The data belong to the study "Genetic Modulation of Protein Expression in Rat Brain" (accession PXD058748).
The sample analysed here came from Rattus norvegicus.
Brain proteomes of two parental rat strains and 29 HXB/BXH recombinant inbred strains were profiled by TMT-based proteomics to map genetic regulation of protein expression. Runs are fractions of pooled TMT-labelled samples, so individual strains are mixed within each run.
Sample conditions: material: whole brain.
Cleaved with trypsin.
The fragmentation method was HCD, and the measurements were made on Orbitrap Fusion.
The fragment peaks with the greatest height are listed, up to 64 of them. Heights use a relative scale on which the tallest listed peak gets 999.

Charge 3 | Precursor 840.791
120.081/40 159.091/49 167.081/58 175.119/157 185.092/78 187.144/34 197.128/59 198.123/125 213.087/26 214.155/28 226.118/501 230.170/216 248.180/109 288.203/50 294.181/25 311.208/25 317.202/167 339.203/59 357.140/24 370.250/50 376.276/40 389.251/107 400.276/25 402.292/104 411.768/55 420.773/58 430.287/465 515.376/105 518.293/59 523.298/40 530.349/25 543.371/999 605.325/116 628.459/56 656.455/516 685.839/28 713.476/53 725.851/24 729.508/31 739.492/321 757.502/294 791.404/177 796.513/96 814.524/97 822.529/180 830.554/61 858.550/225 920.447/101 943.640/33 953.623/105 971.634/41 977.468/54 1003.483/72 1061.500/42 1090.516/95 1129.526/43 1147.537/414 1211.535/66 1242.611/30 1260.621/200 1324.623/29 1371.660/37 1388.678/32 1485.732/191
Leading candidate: (tmt)-SLLLTTIPQIGSM(ox)EWSETLR (prob. 0.99)
Modified residues: a TMT 6/10/11-plex tag on the N-terminus and oxidation on M13; Elemental formula: C109[13C]4H187N26[15N]O35S; Calculated mass: 2519.3508 Da; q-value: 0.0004; Protein match: S-methyl-5'-thioadenosine phosphorylase (Mtap, Q7TP15); Protein positions: 332-351
Matched peaks:
ion	m/z
y(1)	175.119
y(2)	288.203
y(3)	389.251
y(4)	518.293
y(5)	605.325
y(6)	791.404
y(7)	920.447
y(10)	1211.535
y(11)	1324.623
b(1)	317.202
b(2)	430.287
b(3)	543.371
b(4)	656.455
b(5)	757.502
b(6)	858.550
b(7)	971.634
y(8)-CH4SO	1003.483
y(9)-CH4SO	1090.516
y(10)-CH4SO	1147.537
y(11)-CH4SO	1260.621
y(12)-CH4SO	1388.678
y(13)-CH4SO	1485.732
b(5)-H2O	739.492
b(7)-H2O	953.623
a(2)	402.292
a(3)	515.376
a(4)	628.459
a(5)	729.508
a(6)	830.554
a(7)	943.640
int PQ-CO	198.123
int PQ	226.118
int IPQ	339.203
imm. W	159.091
tag ion	230.170